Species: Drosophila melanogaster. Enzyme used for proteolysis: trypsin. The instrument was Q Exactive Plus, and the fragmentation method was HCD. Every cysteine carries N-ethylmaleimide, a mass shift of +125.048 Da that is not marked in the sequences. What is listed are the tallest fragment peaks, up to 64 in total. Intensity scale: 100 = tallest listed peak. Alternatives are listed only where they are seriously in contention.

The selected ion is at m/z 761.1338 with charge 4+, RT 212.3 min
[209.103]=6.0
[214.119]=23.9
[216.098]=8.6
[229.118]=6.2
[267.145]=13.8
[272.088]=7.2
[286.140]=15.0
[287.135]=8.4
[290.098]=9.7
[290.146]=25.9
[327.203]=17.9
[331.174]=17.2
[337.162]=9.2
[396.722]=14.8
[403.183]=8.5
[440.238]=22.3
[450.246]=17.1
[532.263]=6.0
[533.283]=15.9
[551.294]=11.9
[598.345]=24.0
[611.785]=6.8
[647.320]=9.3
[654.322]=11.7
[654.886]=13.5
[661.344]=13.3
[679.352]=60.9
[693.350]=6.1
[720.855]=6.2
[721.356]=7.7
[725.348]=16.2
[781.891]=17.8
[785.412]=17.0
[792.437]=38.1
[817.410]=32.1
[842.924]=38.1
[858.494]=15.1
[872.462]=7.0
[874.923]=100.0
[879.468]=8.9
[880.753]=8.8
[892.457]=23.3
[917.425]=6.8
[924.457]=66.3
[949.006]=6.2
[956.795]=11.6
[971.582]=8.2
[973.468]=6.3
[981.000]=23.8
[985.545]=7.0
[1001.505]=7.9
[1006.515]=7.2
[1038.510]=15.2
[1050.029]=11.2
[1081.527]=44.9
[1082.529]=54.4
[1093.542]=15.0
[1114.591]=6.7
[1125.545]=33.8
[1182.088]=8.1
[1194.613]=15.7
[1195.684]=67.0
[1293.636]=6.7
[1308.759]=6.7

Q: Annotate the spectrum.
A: 209.103: b2, 229.118: int(DL), 267.145: b5-H2O²⁺, 272.088: int(SSD-H2O), 286.140: int(VDA), 290.098: int(SSD), 290.146: y2, 331.174: b6-H2O²⁺, 337.162: b3, 396.722: b7²⁺, 403.183: int(LSSD), 440.238: b8²⁺, 450.246: b4, 532.263: b10-H2O²⁺, 533.283: b5-H2O, 551.294: b5, 611.785: y9²⁺, 661.344: b6-H2O, 679.352: b6, 693.350: y11-CH4SO²⁺, 725.348: y11²⁺, 781.891: y12²⁺, 785.412: y13-CH4SO²⁺, 792.437: b7, 817.410: y13²⁺, 842.924: y14-CH4SO²⁺, 874.923: y14²⁺, 879.468: b8, 892.457: y15-CH4SO²⁺, 924.457: y15²⁺, 949.006: y16-CH4SO²⁺, 981.000: y16²⁺, 1006.515: y17-CH4SO²⁺, 1038.510: y17²⁺, 1081.527: b10, 1082.529: b10 isotope, 1093.542: y19-CH4SO²⁺, 1125.545: y19²⁺, 1182.088: y20²⁺, 1194.613: b11

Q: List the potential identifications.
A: HAQLTQLSSDLVDAINLYHTLM(ox)RDDR
Confidence in the match: 99%
Other candidates: none

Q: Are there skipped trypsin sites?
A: 1, after R23.

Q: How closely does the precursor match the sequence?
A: That is an error of +0.8 ppm, since the calculated m/z is 761.1332.

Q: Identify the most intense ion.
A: Peak m/z 874.923 -> y14²⁺: the last 14 residues (DAINLYHTLMRDDR), charge 2+.

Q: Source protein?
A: Jak pathway signal transduction adaptor molecule (Stam, Q9XTL2), residues 390 to 415.